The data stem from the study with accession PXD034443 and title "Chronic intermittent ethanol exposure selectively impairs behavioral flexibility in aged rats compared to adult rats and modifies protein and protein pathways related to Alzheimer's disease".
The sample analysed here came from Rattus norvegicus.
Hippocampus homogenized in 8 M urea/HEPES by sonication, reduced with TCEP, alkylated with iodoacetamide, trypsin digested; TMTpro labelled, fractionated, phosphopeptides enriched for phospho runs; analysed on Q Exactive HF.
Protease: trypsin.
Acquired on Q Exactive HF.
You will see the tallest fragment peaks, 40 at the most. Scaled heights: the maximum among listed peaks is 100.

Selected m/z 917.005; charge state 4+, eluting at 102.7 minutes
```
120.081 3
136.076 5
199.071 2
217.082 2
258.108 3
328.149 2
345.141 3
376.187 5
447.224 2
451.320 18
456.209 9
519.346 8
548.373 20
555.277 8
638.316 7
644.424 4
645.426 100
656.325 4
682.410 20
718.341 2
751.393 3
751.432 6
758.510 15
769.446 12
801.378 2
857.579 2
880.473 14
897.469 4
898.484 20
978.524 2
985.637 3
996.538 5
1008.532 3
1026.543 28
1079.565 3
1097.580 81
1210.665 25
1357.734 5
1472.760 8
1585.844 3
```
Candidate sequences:
* [TMTpro]-TIYSEQAIFDIYYPTEQVTIQVLPPK[TMTpro] (confidence 0.99)
Modified residues: a TMTpro tag on the N-terminus and a TMTpro tag on K26
Formula: C160[13C]14H268N32[15N]4O49
Explained intensity: 94%
Protein match: CD166 antigen (Alcam, O35112)
Order not shown by the fragments: T1-I2, Y12-I20
Fragment assignments:
imm(F): 120.081
imm(Y): 136.076
internal SE-H2O: 199.071
internal SE: 217.082
internal EQ: 258.108
internal PTE: 328.149
internal SEQ: 345.141
internal IFD: 376.187
internal AIFD: 447.224
y1: 451.320
internal PTEQ: 456.209
b2: 519.346
y2: 548.373
internal PTEQV: 555.277
y3: 645.426
internal PTEQVT: 656.325
b3: 682.410
b4-H2O: 751.432
y4: 758.510
b4: 769.446
y5: 857.579
b5-H2O: 880.473
b5: 898.484
y6: 985.637
b6-H2O: 1008.532
b6: 1026.543
b7-H2O: 1079.565
b7: 1097.580
b8: 1210.665
b9: 1357.734
b10: 1472.760
b11: 1585.844